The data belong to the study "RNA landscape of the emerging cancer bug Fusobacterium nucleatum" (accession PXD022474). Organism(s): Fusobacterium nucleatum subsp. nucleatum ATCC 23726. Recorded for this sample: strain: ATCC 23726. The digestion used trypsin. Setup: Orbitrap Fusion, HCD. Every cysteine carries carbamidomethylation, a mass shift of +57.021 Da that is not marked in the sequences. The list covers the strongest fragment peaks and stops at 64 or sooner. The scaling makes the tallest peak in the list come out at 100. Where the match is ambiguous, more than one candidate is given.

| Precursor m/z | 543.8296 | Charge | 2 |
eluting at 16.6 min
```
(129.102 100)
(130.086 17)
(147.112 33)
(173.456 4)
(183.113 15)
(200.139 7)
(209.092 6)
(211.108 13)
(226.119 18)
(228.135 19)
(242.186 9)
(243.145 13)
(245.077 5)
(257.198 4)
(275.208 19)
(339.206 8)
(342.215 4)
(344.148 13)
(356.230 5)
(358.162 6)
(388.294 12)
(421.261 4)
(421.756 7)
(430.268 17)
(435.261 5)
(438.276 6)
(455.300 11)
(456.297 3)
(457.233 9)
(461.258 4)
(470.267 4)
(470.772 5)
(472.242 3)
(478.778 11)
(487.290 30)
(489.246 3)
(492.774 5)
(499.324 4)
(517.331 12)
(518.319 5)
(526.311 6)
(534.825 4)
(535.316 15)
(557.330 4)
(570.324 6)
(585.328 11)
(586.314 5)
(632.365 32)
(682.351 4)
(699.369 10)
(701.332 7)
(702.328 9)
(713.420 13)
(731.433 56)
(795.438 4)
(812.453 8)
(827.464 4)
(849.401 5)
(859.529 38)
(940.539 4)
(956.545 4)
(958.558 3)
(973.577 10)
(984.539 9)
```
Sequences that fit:
#1 LNKVDELKK	firm, 99%
Modified residues: none
Chemical formula: C48H87N13O15
Precursor error: +0.2 ppm
Intensity explained: 82%
Source protein: S-adenosylmethionine synthase (metK, Q8RGE5)
Location: 371-379
Neutral mass: 1085.645 Da
Labelled peaks: 129.10 y1-H2O; 130.09 y1-NH3; 147.11 y1; 200.14 a2; 211.11 b2-NH3; 228.14 b2; 242.19 int LK; 243.15 int NK; 245.08 int DE; 257.20 y2-H2O; 275.21 y2; 339.21 b3-NH3; 342.22 int NKV; 344.15 int VDE; 356.23 b3; 358.16 int DEL; 388.29 y3; 421.26 y7-H2O^2+; 421.76 y7-NH3^2+; 430.27 y7^2+; 438.28 b4-NH3; 455.30 b4; 457.23 int VDEL; 470.77 b8^2+; 472.24 int KVDE; 478.78 y8-NH3^2+; 487.29 y8^2+; 499.32 y4-H2O; 517.33 y4; 534.83 p-H2O^2+; 535.32 p-NH3^2+; 570.32 b5; 632.37 y5; 682.35 b6-NH3; 699.37 b6; 713.42 y6-H2O; 731.43 y6; 795.44 b7-NH3; 812.45 b7; 859.53 y7; 940.54 b8; 956.55 y8-NH3; 973.58 y8